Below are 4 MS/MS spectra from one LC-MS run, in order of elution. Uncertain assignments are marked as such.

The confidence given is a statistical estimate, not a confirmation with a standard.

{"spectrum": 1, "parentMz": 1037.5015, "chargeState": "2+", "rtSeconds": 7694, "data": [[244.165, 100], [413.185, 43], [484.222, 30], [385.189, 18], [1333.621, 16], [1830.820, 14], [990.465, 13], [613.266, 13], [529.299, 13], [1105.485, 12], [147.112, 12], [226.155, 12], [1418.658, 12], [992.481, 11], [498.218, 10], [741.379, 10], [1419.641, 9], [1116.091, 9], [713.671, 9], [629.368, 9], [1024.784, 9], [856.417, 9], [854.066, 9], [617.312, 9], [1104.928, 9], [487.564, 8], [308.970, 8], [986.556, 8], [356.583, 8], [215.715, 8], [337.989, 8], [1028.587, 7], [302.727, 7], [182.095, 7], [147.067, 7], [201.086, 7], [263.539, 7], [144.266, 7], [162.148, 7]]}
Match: C[+39.9949]VGIAEIDGAIHNPDGIDPK
Confidence in the match: 35%
Other contenders: anything else - 65%
Annotated peaks: 147.112 y1+, 201.086 int AE, 226.155 y2-H2O+, 244.165 y2+, 385.189 a4+, 413.185 b4+, 484.222 b5+, 498.218 int PDGID, 529.299 y5+, 613.266 b6+, 617.312 y12++, 741.379 y7+, 992.481 y9+, 1333.621 b13+, 1830.820 b18+

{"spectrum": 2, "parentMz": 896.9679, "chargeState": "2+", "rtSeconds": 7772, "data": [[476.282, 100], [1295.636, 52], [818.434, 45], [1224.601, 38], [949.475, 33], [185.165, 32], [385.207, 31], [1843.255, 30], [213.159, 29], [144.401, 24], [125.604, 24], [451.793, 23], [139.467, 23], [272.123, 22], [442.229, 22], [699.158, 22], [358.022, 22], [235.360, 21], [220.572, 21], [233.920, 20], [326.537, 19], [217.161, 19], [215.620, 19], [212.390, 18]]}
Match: IVGDLAQFMVQN[+0.9840]SLTR
Confidence in the match: 90%
Other contenders: nothing close
Intensity explained: 54% | Organism: Sparus aurata
Annotated peaks: 185.165 a2+, 213.159 b2+, 272.123 int VGD, 385.207 b4+, 476.282 y4+, 818.434 y7+, 949.475 y8+, 1224.601 y10+, 1295.636 y11+

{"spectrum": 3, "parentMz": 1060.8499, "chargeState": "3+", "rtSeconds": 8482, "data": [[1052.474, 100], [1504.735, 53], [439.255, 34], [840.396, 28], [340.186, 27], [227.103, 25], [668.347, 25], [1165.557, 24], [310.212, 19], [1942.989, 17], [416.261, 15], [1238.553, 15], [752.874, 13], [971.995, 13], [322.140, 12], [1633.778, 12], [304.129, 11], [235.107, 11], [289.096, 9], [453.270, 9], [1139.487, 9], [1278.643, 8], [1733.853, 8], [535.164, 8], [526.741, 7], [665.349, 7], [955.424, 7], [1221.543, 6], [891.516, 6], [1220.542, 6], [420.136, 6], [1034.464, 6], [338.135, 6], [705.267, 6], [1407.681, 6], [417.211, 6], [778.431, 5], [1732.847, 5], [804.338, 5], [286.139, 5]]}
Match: YASIC[+57.0215]QMN[+0.9840]GLVPIVEPEILPDGDHDLQR
Confidence in the match: 98%
Other contenders: nothing close
Intensity explained: 95% | Organism: Sparus aurata
Annotated peaks: 227.103 int EP, 235.107 b2+, 286.139 int N[+0.9840]GL, 289.096 int C[+57.0215]Q, 304.129 b3-H2O+, 310.212 int LVP, 322.140 b3+, 340.186 int PEI, 416.261 y3+, 417.211 b4-H2O+, 420.136 int C[+57.0215]QM, 439.255 int PIVE, 453.270 int PEIL, 526.741 y9++, 535.164 int C[+57.0215]QMN[+0.9840], 665.349 int PIVEPE, 668.347 y5+, 752.874 y13++, 840.396 y7+, 955.424 y8+, 971.995 y17++, 1034.464 y9-H2O+, 1052.474 y9+, 1139.487 b10+, 1165.557 y10+, 1220.542 b11-H2O+, 1221.543 b11-H2O+ 13C, 1238.553 b11+, 1278.643 y11+, 1407.681 y12+, 1504.735 y13+, 1633.778 y14+, 1732.847 y15+, 1733.853 y15+ 13C, 1942.989 y17+

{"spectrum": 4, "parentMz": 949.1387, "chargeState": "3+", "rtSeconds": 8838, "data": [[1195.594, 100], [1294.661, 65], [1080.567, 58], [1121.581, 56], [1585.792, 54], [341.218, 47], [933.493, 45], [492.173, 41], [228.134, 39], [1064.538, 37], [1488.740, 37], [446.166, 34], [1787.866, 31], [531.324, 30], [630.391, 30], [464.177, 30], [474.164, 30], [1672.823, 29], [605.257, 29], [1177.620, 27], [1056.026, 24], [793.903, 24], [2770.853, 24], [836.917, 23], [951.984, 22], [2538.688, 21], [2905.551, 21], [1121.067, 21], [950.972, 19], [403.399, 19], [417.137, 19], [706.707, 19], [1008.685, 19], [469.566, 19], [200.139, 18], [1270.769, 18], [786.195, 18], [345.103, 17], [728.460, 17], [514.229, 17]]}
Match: [+27.9949]-DGSGFLINLIDSPGHVDFSSEVTAALR
Confidence in the match: 50%
Other contenders: anything else - 50%
Annotated peaks: 200.139 int IN-CO, 228.134 int IN, 341.218 int LIN, 345.103 b4+, 464.177 a5+, 474.164 b5-H2O+, 492.173 b5+, 531.324 y5+, 605.257 b6+, 630.391 y6+, 836.917 y16++, 933.493 y9+, 950.972 y18++, 1056.026 y20-NH3++, 1064.538 y20++, 1080.567 y10+, 1121.067 y21++, 1177.620 y22++, 1195.594 y11+, 1294.661 y12+, 1488.740 y14+, 1585.792 y15+, 1672.823 y16+, 1787.866 y17+

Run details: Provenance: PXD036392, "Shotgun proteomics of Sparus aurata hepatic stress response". The sample analysed here came from Sparus aurata. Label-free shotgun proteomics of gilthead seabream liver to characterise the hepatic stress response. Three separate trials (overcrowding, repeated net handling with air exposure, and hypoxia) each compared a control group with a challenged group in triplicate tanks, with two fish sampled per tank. Experimental condition: material: liver; trial: hypoxia; time: 48 h. Cleavage enzyme: trypsin. The spectra were recorded on Q Exactive.